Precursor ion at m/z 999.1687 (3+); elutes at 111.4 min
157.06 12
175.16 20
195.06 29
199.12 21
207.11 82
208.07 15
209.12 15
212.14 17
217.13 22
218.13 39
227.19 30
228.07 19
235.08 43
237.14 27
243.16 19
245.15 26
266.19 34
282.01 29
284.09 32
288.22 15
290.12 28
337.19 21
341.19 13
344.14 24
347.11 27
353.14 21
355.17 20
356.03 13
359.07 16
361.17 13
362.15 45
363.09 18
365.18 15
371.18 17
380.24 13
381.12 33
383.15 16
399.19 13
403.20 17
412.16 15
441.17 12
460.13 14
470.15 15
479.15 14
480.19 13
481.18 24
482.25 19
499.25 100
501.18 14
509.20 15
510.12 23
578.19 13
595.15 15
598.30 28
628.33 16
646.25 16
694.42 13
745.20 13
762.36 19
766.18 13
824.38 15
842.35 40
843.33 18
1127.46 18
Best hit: AYGC[+57.0215]ELLVHKNPEGVAMGINPFVHGSAK
Confidence: 0.90
Share of listed intensity explained: 32%
Bond coverage: 6 of 27
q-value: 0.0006
Protein: Sulfate adenylyltransferase subunit 2 (cysD, P21156)
Protein's organism: Escherichia coli
Order not fixed by the main ion series: A1-Y2, G3-N20, P21-F22, G25-S26, A27-K28
Ions assigned: 499.25: y5, 207.11: a2, 362.15: y4, 235.08: b2, 842.35: y8, 218.13: y2, 598.30: y6, 481.18: y5-H2O, 344.14: y4-H2O, 843.33: y8 isotope, 824.38: y8-H2O

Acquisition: Species: Escherichia coli. Cell pellets were lysed in 8 M urea by sonication, then reduced (TCEP), alkylated (iodoacetamide) and digested with trypsin. Peptides were desalted on C18 and analysed by nanoLC (M-Class, C18) on an Orbitrap Fusion Lumos. Experimental condition: material: cells. Proteins were subjected to digestion with trypsin. MS/MS acquired on Orbitrap Fusion Lumos. Expect fragment mass errors of up to 0.5 m/z.